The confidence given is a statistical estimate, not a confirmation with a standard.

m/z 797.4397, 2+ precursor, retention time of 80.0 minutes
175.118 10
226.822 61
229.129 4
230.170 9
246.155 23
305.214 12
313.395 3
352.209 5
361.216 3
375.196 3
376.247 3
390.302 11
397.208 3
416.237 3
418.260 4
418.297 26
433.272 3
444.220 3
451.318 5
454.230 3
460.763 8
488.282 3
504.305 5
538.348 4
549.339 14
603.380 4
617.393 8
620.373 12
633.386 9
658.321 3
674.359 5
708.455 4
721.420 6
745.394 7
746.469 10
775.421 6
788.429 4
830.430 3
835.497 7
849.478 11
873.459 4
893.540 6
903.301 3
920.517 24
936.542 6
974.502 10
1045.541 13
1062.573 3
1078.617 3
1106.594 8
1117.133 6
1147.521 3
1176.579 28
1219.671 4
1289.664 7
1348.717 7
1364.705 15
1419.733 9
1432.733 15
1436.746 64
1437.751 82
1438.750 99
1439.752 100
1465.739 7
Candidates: {"[TMTpro]-LMATQAWLEAR": "confident"}
Modifications: a TMTpro tag on the N-terminus; Precursor mass error: -1.3 ppm; Share of listed intensity explained: 29%; Bonds covered: 10 of 10; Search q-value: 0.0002
Annotated peaks: 1176.579 y(10), 418.297 b(1), 920.517 b(6), 246.155 y(2), 549.339 b(2), 1045.541 y(9), 620.373 b(3), 305.214 tag ion, 390.302 a(1), 849.478 b(5), 175.118 y(1), 974.502 y(8), 1106.594 b(7), 1348.717 b(9), 745.394 y(6), 721.420 b(4), 674.359 y(5), 1219.671 b(8), 873.459 y(7), 229.129 y(2)-NH3, 788.429 parent-H2O++, 488.282 y(4), 375.196 y(3)

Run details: The enzyme used for digestion was trypsin. Spectra were acquired on Orbitrap Fusion Lumos.